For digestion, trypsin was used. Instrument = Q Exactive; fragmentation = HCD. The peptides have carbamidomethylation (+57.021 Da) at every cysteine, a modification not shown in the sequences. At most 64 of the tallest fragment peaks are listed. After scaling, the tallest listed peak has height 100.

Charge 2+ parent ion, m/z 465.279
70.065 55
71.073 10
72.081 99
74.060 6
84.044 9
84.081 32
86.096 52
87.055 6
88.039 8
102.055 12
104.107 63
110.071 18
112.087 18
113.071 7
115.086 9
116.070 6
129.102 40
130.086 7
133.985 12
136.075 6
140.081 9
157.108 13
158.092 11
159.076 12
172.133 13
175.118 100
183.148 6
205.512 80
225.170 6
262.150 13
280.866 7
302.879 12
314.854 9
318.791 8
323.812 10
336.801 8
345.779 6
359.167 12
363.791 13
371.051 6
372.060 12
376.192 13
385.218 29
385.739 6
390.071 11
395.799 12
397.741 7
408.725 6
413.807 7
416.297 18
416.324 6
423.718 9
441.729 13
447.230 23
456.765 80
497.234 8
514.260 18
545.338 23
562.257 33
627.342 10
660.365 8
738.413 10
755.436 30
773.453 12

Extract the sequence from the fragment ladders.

The precursor's neutral mass is 928.543 Da, given m/z 465.279 and charge 2+.

Stepping through the y ions from the C-terminus, beginning from water plus a proton (19.018):
y1 175.118: +156.100 = R
y3 416.297: +241.179 = a gap (could be K + L/I, in either order)
y4 545.338: +129.041 = E
y5 660.365: +115.027 = D
y6 773.453: +113.088 = L/I
Subtracting the last y ion from MH+: 156.10 = R

b ladder (N-terminus first), start = proton (1.007):
b ion 385.218: +384.211 = a gap of unknown composition
b ion 514.260: +129.042 = E
b ion 627.342: +113.082 = L/I
b ion 755.436: +128.094 = K
From the end of the b ladder to the whole peptide (MH+, less water): 156.10 = R

The peptide RLDELKR is the match, with a theoretical mass of 928.545 Da. Telling L from I takes more than these masses.

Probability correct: 0.99
Explained peaks: 175.118 is y1 | 456.765 is p-NH3++ | 86.096 is imm. L/I | 84.081 is imm. K-NH3 | 755.436 is b6 | 385.218 is b3 | 545.338 is y4 | 514.260 is b4 | 112.087 is imm. R-NH3 | 416.297 is y3 | 157.108 is y1-H2O | 102.055 is imm. E | 773.453 is y6 | 158.092 is y1-NH3 | 627.342 is b5 | 738.413 is b6-NH3 | 84.044 is imm. E-H2O | 88.039 is imm. D | 660.365 is y5 | 497.234 is b4-NH3